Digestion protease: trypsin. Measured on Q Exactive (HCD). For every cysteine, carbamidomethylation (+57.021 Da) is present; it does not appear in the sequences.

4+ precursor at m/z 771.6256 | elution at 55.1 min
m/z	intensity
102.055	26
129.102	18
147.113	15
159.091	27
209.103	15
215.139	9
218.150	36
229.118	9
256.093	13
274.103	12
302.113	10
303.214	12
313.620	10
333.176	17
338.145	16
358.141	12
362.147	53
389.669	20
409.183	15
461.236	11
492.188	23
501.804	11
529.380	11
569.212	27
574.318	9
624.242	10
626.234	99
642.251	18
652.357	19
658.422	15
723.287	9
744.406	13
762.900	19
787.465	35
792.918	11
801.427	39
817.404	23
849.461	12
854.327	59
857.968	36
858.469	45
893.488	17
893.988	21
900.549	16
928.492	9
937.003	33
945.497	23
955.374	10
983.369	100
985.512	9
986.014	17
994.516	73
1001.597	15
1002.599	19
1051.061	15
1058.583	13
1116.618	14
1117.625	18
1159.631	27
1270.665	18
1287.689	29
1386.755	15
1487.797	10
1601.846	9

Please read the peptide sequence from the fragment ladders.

The precursor m/z of 771.6256 at charge 4+ translates to a neutral mass of 3082.473 Da.

y series, C-terminal residue first, counted from water plus a proton (19.018):
y1 147.113: +128.095 = K
y2 218.150: +71.037 = A
y3 333.176: +115.026 = D
y4 461.236: +128.060 = Q
y5 574.318: +113.082 = L/I
y7 817.404: +243.086 = a gap that may be D + Q, or E + N, or G + W (this step gives no order)
y8 945.497: +128.093 = K
y9 1058.583: +113.086 = L/I
y10 1159.631: +101.048 = T
y11 1287.689: +128.058 = Q
y12 1386.755: +99.066 = V
y13 1487.797: +101.042 = T
y14 1601.846: +114.049 = N
Step from the final y ion to the whole peptide (MH+): 1481.63 = residues left unassigned

Start at 1.007 (a proton) and follow the b series from the N-terminus:
b2 209.103: +208.096 = a gap that may be A + H (this step gives no order)
b3 338.145: +129.042 = E
b4 409.183: +71.038 = A
b5 569.212: +160.029 = C(+57.02)
b6 626.234: +57.022 = G
b7 723.287: +97.053 = P
b8 854.327: +131.040 = M
b9 983.369: +129.042 = E

Across the two ladders, b 983.369 to the complement of y 1601.846: 499.27 = residues left unassigned

From these steps alone: [208.096]EACGPME[499.27]NTVQTLK[243.086]LQDAK. I and L are not distinguished.

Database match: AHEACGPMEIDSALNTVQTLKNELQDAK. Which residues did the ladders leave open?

Gap 208.096 -> AH (208.096)
Gap 499.27 -> IDSAL (499.264)
Gap 243.086 -> NE (243.086)
The whole peptide comes to 3082.470 Da, against 3082.473 measured.

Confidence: 99%
Explained peaks: 102.06 = imm E, 129.10 = y1-H2O+, 147.11 = y1+, 209.10 = b2+, 215.14 = internal-TL, 218.15 = y2+, 229.12 = internal-ID, 256.09 = internal-DSA-H2O, 274.10 = internal-DSA, 313.62 = b6++, 333.18 = y3+, 338.15 = b3+, 358.14 = internal-PME, 362.15 = b7++, 409.18 = b4+, 461.24 = y4+, 492.19 = b9++, 569.21 = b5+, 574.32 = y5+, 626.23 = b6+, 723.29 = b7+, 744.41 = y13++, 792.92 = y14-NH3++, 801.43 = y14++, 817.40 = y7+, 849.46 = y15-NH3++, 854.33 = b8+, 857.97 = y15++, 858.47 = y15++ 13C, 893.49 = y16++, 893.99 = y16++ 13C, 937.00 = y17++, 945.50 = y8+, 955.37 = a9+, 983.37 = b9+, 985.51 = y18-H2O++, 986.01 = y18-H2O++ 13C, 994.52 = y18++, 1051.06 = y19++, 1058.58 = y9+, 1159.63 = y10+, 1270.67 = y11-NH3+, 1287.69 = y11+, 1386.76 = y12+, 1487.80 = y13+, 1601.85 = y14+